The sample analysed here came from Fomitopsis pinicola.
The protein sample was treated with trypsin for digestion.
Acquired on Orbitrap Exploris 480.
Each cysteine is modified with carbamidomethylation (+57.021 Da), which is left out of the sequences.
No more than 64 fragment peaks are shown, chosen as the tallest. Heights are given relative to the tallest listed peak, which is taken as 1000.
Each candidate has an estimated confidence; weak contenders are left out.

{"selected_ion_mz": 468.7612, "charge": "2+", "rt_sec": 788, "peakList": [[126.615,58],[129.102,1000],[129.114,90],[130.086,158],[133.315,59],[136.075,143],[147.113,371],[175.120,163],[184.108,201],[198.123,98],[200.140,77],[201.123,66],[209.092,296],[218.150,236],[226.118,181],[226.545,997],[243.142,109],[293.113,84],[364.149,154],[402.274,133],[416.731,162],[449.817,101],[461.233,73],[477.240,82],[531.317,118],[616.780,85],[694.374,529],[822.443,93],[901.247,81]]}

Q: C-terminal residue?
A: K, lysine.

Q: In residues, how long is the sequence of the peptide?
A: 8 amino acid residues.

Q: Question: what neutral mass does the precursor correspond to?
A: 935.508 Da, from (m/z − 1.00728) × 2.

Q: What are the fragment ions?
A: y1-H2O at 129.102 | y1-NH3 at 130.086 | imm Y at 136.075 | y1 at 147.113 | y2-H2O at 200.140 | y2-NH3 at 201.123 | y2 at 218.150 | b2-NH3 at 226.118 | b2 at 243.142 | int(YEA) at 364.149 | y4 at 402.274 | y5 at 531.317 | y6 at 694.374

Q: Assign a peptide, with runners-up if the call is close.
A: {"NKYEALAK": "98%"}